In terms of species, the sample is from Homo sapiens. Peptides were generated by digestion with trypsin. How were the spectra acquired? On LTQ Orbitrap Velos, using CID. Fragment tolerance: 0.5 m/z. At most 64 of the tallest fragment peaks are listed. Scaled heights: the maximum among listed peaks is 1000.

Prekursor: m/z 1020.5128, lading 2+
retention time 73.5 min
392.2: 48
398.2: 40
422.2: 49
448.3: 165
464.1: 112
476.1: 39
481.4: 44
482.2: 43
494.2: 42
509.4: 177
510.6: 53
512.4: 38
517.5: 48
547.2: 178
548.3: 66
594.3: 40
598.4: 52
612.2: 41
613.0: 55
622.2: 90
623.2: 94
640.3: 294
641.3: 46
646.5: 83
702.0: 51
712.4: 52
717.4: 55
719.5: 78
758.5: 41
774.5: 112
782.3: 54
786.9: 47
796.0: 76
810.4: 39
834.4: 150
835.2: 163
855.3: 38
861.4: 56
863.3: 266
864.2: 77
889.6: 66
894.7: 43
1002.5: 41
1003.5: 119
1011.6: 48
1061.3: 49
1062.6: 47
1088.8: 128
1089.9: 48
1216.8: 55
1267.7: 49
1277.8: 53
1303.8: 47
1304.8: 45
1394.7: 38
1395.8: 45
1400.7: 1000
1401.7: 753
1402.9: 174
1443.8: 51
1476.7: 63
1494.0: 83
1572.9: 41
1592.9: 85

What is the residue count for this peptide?
20 residues in total.

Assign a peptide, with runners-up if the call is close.
EWGPGLPSQAQDGAVVTATR 99%

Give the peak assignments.
448.3,y4
509.4,b5-H2O or y10 2+
547.2,y5
548.3,y5 isotope
622.2,b6-H2O
640.3,b6
641.3,b6 isotope
646.5,y6
717.4,y7
719.5,b7-H2O
774.5,y8
834.4,y17 2+
863.3,y18 2+
889.6,y9
1011.6,prec-H2O 2+
1088.8,y11
1089.9,y11 isotope
1216.8,y12
1303.8,y13
1304.8,y13 isotope
1394.7,b14
1400.7,y14
1401.7,y14 isotope
1476.7,b15-NH3
1494.0,b15
1592.9,b16

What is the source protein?
Draxin (DRAXIN, Q8NBI3), residues 66 to 85.

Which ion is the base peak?
The identity of the m/z 1400.7 peak is y14: the last 14 residues (PSQAQDGAVVTATR), charge 1+.

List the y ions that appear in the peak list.
y4, y5, y6, y7, y8, y9, y11, y12, y13, y14, y17 and y18.

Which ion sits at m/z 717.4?
The signal at m/z 717.4 is annotated y7: the last 7 residues (AVVTATR), charge 1+.